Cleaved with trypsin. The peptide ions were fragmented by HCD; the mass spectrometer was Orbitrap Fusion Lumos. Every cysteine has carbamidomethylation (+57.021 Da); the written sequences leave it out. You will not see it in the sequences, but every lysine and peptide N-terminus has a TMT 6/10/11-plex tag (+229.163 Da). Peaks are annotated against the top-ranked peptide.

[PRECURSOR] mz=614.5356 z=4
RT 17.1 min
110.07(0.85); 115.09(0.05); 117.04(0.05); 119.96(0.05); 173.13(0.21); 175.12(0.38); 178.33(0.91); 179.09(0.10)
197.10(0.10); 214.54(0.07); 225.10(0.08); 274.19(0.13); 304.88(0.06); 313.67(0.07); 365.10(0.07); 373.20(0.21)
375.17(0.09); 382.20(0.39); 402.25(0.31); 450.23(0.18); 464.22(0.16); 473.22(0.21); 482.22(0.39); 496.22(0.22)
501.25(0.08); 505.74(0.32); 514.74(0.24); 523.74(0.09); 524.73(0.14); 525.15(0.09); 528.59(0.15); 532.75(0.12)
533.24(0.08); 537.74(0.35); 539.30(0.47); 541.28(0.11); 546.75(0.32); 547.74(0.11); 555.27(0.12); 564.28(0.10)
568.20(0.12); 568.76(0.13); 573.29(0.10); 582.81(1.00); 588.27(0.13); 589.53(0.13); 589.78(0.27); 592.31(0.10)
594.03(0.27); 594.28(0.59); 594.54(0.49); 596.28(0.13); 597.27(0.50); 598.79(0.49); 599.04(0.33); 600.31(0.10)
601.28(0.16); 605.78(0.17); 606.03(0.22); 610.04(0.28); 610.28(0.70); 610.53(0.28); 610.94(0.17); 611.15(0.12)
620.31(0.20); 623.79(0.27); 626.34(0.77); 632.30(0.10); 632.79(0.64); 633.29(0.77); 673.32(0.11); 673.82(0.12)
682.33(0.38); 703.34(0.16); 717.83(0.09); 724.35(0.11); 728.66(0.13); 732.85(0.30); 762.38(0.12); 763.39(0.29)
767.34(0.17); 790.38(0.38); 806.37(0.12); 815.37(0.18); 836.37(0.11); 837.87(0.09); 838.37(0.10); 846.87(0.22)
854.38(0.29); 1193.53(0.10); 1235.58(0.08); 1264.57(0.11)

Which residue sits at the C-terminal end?
Arginine, symbol R.

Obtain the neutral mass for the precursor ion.
2454.113 Da [(m/z − 1.00728) × 4].

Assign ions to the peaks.
- 110.07: imm(H)
- 175.12: y1
- 197.10: int(SH-CO)
- 225.10: int(SH)
- 274.19: y2
- 313.67: y5²⁺
- 373.20: y6-H2O²⁺
- 382.20: y6²⁺
- 402.25: y3
- 496.22: b7²⁺
- 501.25: b3-H2O
- 537.74: b8-H2O²⁺
- 539.30: y4
- 546.75: b8²⁺
- 568.76: y11²⁺
- 588.27: y12-H2O²⁺
- 592.31: a4
- 596.28: b9²⁺
- 597.27: y12²⁺
- 610.04: prec-H2O⁴⁺
- 610.28: prec-NH3⁴⁺
- 610.53: prec-NH3⁴⁺ M+1
- 620.31: b4
- 623.79: y13-H2O²⁺
- 626.34: y5
- 632.79: y13²⁺
- 633.29: y13²⁺ M+1
- 673.32: y14-H2O²⁺
- 673.82: y14-NH3²⁺
- 682.33: y14²⁺
- 703.34: b5-CH4SO
- 732.85: y15²⁺
- 763.39: y6
- 767.34: b5
- 790.38: b6-CH4SO
- 836.37: b6-H2O
- 837.87: b16-H2O²⁺
- 838.37: b16-H2O²⁺ M+1
- 846.87: b16²⁺
- 854.38: b6
- 1193.53: y12
- 1264.57: y13

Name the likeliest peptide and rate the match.
#1 DSSTM(ox)SHTVAGGGSGDHSHQVR (confident)

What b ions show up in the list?
b4, b5, b6, b7, b8, b9 and b16.

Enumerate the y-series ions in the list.
y1, y2, y3, y4, y5, y6, y11, y12, y13, y14 and y15.

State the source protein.
Protein kinase C iota type (PRKCI, P41743), residues 6 to 27.

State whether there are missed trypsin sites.
No.